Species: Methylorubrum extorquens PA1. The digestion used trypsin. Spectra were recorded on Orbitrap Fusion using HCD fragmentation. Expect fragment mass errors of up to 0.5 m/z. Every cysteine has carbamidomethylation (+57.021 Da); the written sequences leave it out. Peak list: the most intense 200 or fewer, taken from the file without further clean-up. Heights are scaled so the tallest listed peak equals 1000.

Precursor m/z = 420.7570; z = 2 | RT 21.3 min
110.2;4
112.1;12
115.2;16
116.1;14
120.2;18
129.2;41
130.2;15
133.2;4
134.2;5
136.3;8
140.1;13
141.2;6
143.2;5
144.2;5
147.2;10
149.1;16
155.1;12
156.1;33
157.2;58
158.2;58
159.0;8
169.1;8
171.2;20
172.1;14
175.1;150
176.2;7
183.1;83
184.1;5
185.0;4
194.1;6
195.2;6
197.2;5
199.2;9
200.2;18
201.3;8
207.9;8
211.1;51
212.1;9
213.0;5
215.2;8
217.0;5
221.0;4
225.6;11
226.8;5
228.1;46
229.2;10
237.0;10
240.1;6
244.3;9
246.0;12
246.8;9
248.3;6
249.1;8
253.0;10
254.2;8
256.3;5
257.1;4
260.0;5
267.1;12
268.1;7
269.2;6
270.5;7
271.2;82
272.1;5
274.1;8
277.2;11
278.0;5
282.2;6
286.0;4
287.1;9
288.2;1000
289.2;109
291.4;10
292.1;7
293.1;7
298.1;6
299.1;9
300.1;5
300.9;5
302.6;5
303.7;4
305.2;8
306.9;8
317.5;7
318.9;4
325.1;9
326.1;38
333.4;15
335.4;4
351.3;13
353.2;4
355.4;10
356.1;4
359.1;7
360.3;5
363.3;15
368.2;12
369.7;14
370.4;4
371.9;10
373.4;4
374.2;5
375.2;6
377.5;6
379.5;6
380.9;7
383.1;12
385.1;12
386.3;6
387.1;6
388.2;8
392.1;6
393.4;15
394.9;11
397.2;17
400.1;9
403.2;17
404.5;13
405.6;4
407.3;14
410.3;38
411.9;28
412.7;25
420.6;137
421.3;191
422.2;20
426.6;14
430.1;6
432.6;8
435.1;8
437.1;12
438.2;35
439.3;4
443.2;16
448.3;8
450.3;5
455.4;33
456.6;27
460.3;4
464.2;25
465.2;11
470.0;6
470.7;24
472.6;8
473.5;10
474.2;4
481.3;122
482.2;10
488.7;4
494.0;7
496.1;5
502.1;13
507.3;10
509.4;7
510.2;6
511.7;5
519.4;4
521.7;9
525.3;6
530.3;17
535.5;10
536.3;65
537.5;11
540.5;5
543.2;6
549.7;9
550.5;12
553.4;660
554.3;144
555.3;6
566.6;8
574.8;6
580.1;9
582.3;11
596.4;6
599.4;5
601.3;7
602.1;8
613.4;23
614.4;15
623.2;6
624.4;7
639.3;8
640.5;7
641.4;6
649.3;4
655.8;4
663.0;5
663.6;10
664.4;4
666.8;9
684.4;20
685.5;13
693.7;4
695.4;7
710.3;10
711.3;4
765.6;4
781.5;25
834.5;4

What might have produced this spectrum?
RAPLDIR
Confidence in the match: 0.99
Alternatives: n/a

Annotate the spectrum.
129.2 [a1], 157.2 [y1-H2O], 175.1 [y1], 211.1 [b2-NH3], 228.1 [b2], 271.2 [y2-NH3], 288.2 [y2], 410.3 [a4], 411.9 [precursor-H2O²⁺], 438.2 [b4], 439.3 [b4 M+1], 536.3 [b5-NH3], 537.5 [b5-NH3 M+1], 553.4 [b5], 554.3 [b5 M+1], 613.4 [y5], 684.4 [y6]

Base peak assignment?
You are looking at y2 at m/z 288.2, which corresponds to the last 2 residues (IR), charge 1+.

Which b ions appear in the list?
b2, b4 and b5.